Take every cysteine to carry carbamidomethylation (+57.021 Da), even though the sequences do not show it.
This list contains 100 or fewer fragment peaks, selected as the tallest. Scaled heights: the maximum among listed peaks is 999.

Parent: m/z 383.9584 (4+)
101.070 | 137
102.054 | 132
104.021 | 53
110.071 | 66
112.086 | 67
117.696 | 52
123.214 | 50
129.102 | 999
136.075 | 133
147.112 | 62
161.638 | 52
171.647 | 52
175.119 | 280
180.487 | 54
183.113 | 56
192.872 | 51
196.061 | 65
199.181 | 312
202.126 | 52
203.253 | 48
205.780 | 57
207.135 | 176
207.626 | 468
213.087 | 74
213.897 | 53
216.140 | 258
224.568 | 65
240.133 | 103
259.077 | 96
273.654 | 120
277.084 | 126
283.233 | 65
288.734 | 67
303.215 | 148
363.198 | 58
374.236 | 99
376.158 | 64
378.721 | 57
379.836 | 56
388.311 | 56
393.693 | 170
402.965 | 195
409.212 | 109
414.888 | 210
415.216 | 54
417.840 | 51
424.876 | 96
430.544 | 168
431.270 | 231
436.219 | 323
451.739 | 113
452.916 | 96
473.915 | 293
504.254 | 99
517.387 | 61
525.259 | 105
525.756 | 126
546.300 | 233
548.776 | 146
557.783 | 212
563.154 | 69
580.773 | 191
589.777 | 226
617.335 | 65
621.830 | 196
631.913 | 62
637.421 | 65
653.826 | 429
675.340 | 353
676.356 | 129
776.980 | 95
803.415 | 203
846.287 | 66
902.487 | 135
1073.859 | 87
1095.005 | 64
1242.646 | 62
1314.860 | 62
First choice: LIKEM(ox)VQEDQKR
How sure: near certain
Mods: oxidation on M5
Molecular formula: C64H113N19O22S
Precursor error: +1.1 ppm
Matched intensity: 51%
Protein match: ADP-ribosylation factor-binding protein GGA1 (GGA1, Q9UJY5)
Location: 196-207
Protein's organism: Homo sapiens
Observed mass: 1531.804 Da
Stretches of unproven order: V6-Q7
Identified fragments: Q immonium = 101.070; E immonium = 102.054; R-NH3 immonium = 112.086; y1 = 175.119; a2 = 199.181; y3-NH3 2+ = 207.626; y3 2+ = 216.140; internal-EM(ox)-H2O = 259.077; y4 2+ = 273.654; internal-EM(ox) = 277.084; y2 = 303.215; y6-NH3 2+ = 393.693; y3 = 431.270; y10 3+ = 436.219; y7 2+ = 451.739; y11 3+ = 473.915; y8 2+ = 525.259; y8 2+ isotope = 525.756; y4 = 546.300; y9-CH4SO 2+ = 557.783; y9-H2O 2+ = 580.773; y9 2+ = 589.777; y10-CH4SO 2+ = 621.830; y10 2+ = 653.826; y5 = 675.340; y10-CH4SO = 1242.646

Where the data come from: This one is from Homo sapiens. Peptides were produced with trypsin as the protease. Fragmented using HCD.